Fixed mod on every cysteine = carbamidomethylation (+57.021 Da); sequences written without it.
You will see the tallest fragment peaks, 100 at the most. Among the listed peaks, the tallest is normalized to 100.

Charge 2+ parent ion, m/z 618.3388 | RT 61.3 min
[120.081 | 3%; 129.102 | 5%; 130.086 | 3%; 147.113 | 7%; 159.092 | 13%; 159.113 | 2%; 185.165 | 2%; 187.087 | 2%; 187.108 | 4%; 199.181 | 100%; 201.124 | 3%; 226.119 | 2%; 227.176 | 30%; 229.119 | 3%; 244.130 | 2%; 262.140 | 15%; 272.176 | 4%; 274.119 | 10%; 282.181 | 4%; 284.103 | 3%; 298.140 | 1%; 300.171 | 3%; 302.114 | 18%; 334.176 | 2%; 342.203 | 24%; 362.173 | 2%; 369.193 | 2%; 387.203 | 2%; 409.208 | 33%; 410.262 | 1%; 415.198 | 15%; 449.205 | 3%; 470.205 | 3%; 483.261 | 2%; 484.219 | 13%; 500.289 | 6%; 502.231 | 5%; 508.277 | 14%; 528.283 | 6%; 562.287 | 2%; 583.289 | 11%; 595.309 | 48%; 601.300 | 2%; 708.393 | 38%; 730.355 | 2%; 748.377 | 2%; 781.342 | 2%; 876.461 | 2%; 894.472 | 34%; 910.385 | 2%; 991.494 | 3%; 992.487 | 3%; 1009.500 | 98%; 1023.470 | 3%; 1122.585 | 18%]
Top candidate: LLDWLSVFDK (confidence 99%)
Formula: C60H90N12O16 | Precursor mass error: +2.6 ppm | From protein: Carbohydrate sulfotransferase 15 (CHST15, Q7LFX5) | Position in protein: 461-470 | Precursor neutral mass: 1234.663 Da | Order not fixed by the main ion series: none
Ions assigned:
120.081 imm F
129.102 y1-18
130.086 y1-17
147.113 y1
159.092 imm W
159.113 int(SV-28)
187.108 int(SV)
199.181 a2
201.124 int(LS)
227.176 b2
229.119 int(LD)
244.130 y2-18
262.140 y2
272.176 int(WL-28)
274.119 int(DW-28)
300.171 int(WL)
302.114 int(DW)
334.176 int(SVF)
342.203 b3
362.173 int(VFD)
369.193 int(WLS-18)
387.203 int(WLS)
409.208 y3
415.198 int(LDW)
449.205 int(SVFD)
500.289 a4
502.231 int(DWLS)
508.277 y4
528.283 b4
595.309 y5
708.393 y6
876.461 y7-18
894.472 y7
991.494 y8-18
1009.500 y8
1122.585 y9

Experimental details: Taxon: Homo sapiens. The data were collected using HCD fragmentation.